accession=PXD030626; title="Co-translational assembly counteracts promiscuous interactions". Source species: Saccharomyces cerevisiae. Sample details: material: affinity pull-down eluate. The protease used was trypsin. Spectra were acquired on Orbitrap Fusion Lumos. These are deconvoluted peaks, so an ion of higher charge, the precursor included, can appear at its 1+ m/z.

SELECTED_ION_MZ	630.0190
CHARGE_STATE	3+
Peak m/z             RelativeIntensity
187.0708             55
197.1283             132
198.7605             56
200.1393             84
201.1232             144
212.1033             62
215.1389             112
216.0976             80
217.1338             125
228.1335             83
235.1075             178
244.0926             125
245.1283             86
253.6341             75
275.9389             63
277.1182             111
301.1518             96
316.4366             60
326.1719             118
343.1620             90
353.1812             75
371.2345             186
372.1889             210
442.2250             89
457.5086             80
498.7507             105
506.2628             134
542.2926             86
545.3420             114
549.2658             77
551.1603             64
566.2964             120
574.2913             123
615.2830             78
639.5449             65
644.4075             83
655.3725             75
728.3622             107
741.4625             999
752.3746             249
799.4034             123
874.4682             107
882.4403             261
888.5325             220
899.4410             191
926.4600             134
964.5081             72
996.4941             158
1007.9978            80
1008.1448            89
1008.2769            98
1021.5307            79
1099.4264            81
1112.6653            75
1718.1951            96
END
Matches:
#1 IGPM[+15.9949]EAIATVFPVTGLVR isolated at M+1 (90%)
Modified residues: oxidation on M4
Matched intensity: 31%
Cleavages seen: 7 of 17
Neutral mass: 1887.035 Da (M+1 peak)
Residues the ladder does not order: I1-A6, T9-V10, T14-R18
Ions assigned: 545.34 -> y5 | 644.41 -> y6 | 741.46 -> y7 | 371.23 -> y7^2+ | 888.53 -> y8 | 615.28 -> b6 | 728.36 -> b7 | 799.40 -> b8 | 882.44 -> b9-H2O